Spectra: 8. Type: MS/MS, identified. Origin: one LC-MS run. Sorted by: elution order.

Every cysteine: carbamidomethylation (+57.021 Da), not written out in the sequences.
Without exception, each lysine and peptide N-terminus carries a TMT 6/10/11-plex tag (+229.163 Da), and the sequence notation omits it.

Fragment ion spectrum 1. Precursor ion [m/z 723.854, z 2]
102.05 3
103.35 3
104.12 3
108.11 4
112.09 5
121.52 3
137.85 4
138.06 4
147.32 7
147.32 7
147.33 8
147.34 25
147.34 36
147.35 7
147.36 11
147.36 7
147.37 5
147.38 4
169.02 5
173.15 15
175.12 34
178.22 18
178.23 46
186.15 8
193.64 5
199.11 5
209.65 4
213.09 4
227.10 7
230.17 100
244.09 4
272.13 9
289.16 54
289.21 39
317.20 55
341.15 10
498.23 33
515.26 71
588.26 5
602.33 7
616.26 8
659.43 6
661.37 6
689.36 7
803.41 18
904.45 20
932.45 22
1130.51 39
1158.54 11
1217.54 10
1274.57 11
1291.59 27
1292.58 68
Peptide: SPTSSNEPENR (prob. 0.99)
Ion assignments: y1 175.12 | y2 289.16 | y4 515.26 | y10 1130.51 | b1 317.20 | b4 602.33 | b5 689.36 | b6 803.41 | b7 932.45 | b9 1158.54 | y2-NH3 272.13 | y4-NH3 498.23 | a1 289.21 | a5 661.37 | a7 904.45 | int(PT) 199.11 | int(EP) 227.10 | int(NE) 244.09 | int(NEP) 341.15 | int(PTSSNE) 616.26 | immonium E 102.05 | immonium R-NH3 112.09 | cleaved tag 230.17

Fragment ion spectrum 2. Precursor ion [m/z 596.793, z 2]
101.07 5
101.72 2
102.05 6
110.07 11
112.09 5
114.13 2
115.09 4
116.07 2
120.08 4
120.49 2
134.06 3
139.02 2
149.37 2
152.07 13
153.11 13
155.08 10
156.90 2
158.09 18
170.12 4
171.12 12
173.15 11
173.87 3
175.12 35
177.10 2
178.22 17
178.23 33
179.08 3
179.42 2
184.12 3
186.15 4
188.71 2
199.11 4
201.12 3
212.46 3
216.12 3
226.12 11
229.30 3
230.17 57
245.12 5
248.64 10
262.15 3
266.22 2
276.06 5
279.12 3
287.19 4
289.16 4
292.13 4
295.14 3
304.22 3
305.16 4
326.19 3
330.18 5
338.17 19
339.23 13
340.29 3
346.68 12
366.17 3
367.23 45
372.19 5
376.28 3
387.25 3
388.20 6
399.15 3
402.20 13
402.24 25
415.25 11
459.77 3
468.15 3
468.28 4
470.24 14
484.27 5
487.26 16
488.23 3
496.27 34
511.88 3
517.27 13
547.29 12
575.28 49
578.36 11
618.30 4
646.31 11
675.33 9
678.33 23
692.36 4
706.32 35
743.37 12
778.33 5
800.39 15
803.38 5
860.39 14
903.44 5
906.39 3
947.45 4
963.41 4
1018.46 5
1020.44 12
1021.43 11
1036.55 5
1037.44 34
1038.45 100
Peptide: GQCMPGASR (prob. 0.99)
Ion assignments: y1 175.12 | y2 262.15 | y5 487.26 | y6 618.30 | y7 778.33 | y8 906.39 | b1 287.19 | b2 415.25 | b3 575.28 | b4 706.32 | b6 860.39 | b8 1018.46 | y1-NH3 158.09 | y2-NH3 245.12 | y5-NH3 470.24 | a2 387.25 | a3 547.29 | a4 678.33 | int(PGA) 226.12 | immonium Q 101.07 | immonium R-NH3 112.09 | cleaved tag 230.17

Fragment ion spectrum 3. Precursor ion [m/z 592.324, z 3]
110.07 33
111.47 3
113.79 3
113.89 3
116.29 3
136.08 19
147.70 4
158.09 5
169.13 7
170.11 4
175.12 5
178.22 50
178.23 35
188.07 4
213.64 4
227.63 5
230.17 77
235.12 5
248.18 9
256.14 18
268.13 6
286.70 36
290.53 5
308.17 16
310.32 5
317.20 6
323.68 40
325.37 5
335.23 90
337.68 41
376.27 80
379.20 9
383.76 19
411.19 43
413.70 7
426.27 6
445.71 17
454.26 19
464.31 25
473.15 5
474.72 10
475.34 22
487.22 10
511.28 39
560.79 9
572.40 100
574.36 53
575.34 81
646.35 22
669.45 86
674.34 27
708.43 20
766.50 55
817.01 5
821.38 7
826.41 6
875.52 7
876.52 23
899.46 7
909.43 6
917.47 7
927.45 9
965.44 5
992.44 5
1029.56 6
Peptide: SHGYM(ox)STPPPVK (prob. 0.99)
Ion assignments: y1 376.27 | y2 475.34 | y3 572.40 | y3(2+) 286.70 | y4 669.45 | y4(2+) 335.23 | y5 766.50 | y5(2+) 383.76 | b1 317.20 | b2 454.26 | b2(2+) 227.63 | b3 511.28 | b3(2+) 256.14 | b4 674.34 | b4(2+) 337.68 | b5 821.38 | b5(2+) 411.19 | b6-H2O(2+) 445.71 | a2 426.27 | a4 646.35 | immonium H 110.07 | immonium Y 136.08 | cleaved tag 230.17

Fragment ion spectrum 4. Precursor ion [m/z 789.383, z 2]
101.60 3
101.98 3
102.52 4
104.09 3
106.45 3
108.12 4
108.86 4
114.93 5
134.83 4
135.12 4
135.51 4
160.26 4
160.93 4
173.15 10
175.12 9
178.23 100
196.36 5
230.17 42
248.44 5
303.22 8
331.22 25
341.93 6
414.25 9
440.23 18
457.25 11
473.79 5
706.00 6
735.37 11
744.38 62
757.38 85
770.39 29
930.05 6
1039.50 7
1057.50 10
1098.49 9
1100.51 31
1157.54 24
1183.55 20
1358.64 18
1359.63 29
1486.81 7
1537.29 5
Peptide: TM(ox)PGSDWTPNAR (prob. 0.90)
Ion assignments: y1 175.12 | y4 457.25 | y6 744.38 | y10 1100.51 | b1 331.22 | y4-NH3 440.23 | y11-CH4SO 1183.55 | b2-CH4SO 414.25 | b6-CH4SO 770.39 | a1 303.22 | p-CH4SO(2+) 757.38 | cleaved tag 230.17

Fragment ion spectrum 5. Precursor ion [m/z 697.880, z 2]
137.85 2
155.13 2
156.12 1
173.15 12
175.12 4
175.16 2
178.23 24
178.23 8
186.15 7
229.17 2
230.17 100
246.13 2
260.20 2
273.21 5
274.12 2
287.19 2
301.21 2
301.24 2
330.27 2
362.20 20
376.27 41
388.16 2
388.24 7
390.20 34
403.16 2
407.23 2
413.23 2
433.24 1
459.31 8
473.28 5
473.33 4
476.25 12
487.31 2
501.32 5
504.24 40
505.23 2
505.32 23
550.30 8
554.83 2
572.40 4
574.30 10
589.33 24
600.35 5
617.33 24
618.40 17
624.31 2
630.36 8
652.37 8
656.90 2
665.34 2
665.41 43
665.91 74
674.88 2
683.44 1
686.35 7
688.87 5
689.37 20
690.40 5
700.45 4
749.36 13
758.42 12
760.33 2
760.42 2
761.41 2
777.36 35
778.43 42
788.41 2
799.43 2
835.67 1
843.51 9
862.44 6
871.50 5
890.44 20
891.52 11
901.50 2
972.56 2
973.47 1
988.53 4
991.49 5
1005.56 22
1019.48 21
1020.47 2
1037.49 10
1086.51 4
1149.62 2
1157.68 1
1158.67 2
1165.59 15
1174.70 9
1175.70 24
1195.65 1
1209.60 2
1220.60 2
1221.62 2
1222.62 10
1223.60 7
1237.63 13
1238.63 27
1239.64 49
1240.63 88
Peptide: CNICIEK (prob. 0.99)
Ion assignments: y1 376.27 | y2 505.32 | y3 618.40 | y4 778.43 | y5 891.52 | y6 1005.56 | b1 390.20 | b2 504.24 | b3 617.33 | b4 777.36 | b5 890.44 | b6 1019.48 | y2-H2O 487.31 | y4-H2O 760.42 | y4-NH3 761.41 | y6-NH3 988.53 | b4-NH3 760.33 | a1 362.20 | a2 476.25 | a3 589.33 | a4 749.36 | a5 862.44 | a6 991.49 | p-H2O(2+) 688.87 | p-NH3(2+) 689.37 | int(NIC) 388.16 | int(CIE) 403.16 | cleaved tag 230.17

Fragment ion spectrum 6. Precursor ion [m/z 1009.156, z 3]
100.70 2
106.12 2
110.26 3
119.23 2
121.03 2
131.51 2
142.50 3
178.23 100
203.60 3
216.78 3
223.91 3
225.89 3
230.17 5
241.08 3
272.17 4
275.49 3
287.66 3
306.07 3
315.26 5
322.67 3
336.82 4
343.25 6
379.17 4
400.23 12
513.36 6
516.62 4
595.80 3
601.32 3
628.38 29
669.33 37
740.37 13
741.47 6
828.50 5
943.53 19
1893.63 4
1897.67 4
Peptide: IAVDLSDQEEETAGQNENLAPGDQPR (prob. 0.90)
Ion assignments: y2 272.17 | y3 400.23 | y6 669.33 | y7 740.37 | b1 343.25 | b3 513.36 | b4 628.38 | b5 741.47 | b6 828.50 | b7 943.53 | a1 315.26 | cleaved tag 230.17

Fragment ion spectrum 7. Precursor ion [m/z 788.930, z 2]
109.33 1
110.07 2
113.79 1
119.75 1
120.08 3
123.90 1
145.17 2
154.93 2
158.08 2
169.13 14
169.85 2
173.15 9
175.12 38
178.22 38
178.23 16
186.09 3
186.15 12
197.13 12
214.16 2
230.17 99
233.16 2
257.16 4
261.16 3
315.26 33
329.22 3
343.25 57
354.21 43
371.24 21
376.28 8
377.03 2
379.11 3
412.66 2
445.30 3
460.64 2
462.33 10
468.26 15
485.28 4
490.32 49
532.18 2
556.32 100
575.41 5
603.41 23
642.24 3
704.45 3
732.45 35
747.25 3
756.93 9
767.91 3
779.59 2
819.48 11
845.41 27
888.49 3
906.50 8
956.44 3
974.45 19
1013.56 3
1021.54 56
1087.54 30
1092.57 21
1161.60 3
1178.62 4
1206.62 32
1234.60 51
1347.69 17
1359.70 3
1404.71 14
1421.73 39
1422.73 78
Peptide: LFLESSDANPVR (prob. 0.99)
Ion assignments: y1 175.12 | y3 371.24 | y4 485.28 | y5 556.32 | y8 845.41 | y9 974.45 | y10 1087.54 | y11 1234.60 | b1 343.25 | b2 490.32 | b3 603.41 | b4 732.45 | b5 819.48 | b6 906.50 | b7 1021.54 | b8 1092.57 | b9 1206.62 | y2-NH3 257.16 | y3-NH3 354.21 | y4-NH3 468.26 | y9-H2O 956.44 | b6-H2O 888.49 | a1 315.26 | a2 462.33 | a3 575.41 | a4 704.45 | a9 1178.62 | int(PV-CO) 169.13 | int(AN) 186.09 | int(PV) 197.13 | int(FL-CO) 233.16 | int(FL) 261.16 | immonium F 120.08 | cleaved tag 230.17

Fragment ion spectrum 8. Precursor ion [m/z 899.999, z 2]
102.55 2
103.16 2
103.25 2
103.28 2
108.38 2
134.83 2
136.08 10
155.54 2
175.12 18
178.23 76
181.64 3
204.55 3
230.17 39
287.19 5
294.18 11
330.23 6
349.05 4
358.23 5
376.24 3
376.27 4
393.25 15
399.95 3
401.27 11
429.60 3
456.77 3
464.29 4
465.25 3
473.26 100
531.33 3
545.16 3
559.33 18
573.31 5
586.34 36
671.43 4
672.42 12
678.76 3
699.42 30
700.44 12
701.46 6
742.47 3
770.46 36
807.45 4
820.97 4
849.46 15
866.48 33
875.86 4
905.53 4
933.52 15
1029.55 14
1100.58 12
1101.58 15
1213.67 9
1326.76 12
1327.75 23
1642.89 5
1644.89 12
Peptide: GADILAYPPVVAGGNR (prob. 0.90)
Ion assignments: y1 175.12 | y6 573.31 | y9 866.48 | y10 1029.55 | y11 1100.58 | y12 1213.67 | y13 1326.76 | b1 287.19 | b2 358.23 | b3 473.26 | b4 586.34 | b5 699.42 | b6 770.46 | b7 933.52 | y9-NH3 849.46 | a2 330.23 | a5 671.43 | a7 905.53 | int(PPV) 294.18 | int(PPVV) 393.25 | int(PPVVA) 464.29 | immonium Y 136.08 | cleaved tag 230.17 | y11 13C 1101.58

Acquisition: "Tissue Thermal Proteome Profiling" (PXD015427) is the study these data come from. The biological source of the sample is Rattus norvegicus. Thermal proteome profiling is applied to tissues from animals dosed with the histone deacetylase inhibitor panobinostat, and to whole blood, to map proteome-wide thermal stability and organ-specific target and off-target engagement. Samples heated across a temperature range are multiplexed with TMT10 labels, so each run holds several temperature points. Heated tissue or blood lysates processed with modified SP3, trypsin digestion, TMT10 labelling; shotgun LC-MS/MS on Q Exactive and Orbitrap Fusion Lumos. The proteins underwent trypsin digestion. Fragmentation was done with HCD.